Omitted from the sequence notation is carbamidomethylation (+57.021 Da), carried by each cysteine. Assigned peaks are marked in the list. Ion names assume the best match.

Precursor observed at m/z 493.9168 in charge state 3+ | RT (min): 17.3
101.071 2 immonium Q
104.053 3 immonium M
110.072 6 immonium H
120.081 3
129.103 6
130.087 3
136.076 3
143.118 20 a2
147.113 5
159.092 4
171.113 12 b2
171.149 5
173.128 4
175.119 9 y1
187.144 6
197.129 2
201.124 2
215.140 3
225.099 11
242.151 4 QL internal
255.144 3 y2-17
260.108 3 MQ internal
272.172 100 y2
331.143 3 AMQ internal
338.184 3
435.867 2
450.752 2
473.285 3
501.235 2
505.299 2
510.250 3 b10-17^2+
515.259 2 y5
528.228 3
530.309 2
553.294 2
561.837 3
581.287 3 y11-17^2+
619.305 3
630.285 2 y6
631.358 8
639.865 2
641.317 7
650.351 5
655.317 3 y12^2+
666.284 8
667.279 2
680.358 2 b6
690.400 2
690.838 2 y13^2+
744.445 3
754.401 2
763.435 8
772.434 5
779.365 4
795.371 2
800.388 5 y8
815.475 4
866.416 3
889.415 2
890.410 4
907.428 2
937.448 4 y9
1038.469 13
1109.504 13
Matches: {"VAMQLHGIDAGDPR": "99%"}
Molecular formula: C62H102N20O20S
Precursor mass error: -1.0 ppm
Explained intensity: 51%
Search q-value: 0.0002
Species: Vibrio cholerae
Observed mass: 1478.729 Da
Order not fixed by the main ion series: M3-L5, G7-I8, A10-D12

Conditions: Organism(s): Vibrio cholerae O1 biovar El Tor str. N16961. Conditions of this sample: strain: N16961; material: membrane fraction; fraction: gel band 10. The protease here was trypsin. Data were collected on Orbitrap Fusion Lumos.